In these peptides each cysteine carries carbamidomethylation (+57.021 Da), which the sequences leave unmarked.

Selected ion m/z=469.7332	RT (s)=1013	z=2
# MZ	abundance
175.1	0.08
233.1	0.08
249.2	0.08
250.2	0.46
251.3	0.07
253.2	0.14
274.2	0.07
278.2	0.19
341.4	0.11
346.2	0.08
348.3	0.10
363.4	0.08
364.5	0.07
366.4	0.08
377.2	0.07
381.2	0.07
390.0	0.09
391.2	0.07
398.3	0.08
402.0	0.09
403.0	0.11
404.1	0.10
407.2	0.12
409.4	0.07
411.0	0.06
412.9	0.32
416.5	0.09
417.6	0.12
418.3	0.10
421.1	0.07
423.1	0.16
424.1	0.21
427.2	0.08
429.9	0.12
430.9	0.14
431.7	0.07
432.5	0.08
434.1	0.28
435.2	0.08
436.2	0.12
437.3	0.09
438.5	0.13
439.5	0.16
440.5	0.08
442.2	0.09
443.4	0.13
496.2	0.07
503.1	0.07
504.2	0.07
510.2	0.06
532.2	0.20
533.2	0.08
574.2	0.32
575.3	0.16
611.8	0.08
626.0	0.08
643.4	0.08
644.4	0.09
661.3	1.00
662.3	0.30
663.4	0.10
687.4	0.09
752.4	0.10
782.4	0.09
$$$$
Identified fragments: a2 250.2 | b2 278.2 | y3 348.3 | b3 407.2 | y7++ 412.9 | y5 532.2 | y5 M+1 533.2 | b5-NH3 574.2 | b5-NH3 M+1 575.3 | y6-H2O 643.4 | y6 661.3 | y6 M+1 662.3 | b6-H2O 687.4
Peptide call: NYEALNSK, probability 90%
Modifications: none
Calculated monoisotopic mass: 937.4505 Da
Mass error: +1.4 ppm
Cleavages seen: 4 of 7
Neutral mass: 937.452 Da
Order not fixed by the main ion series: A4-L5, N6-K8

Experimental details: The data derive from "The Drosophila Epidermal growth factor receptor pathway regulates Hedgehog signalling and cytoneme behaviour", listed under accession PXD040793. Organism(s): Drosophila melanogaster. The study asks how the EGFR pathway regulates Hedgehog signalling and cytoneme behaviour in Drosophila epithelia, with a focus on the Hh co-receptor Ihog. To find Ihog-binding proteins, larvae expressing Ihog-RFP or RFP alone were lysed, the tagged proteins were pulled down with RFP-Trap beads, and the co-precipitated proteins were identified by LC-MS/MS. Protease: trypsin. Measured on LTQ Orbitrap Velos (CID). Fragment tolerance: 0.5 m/z.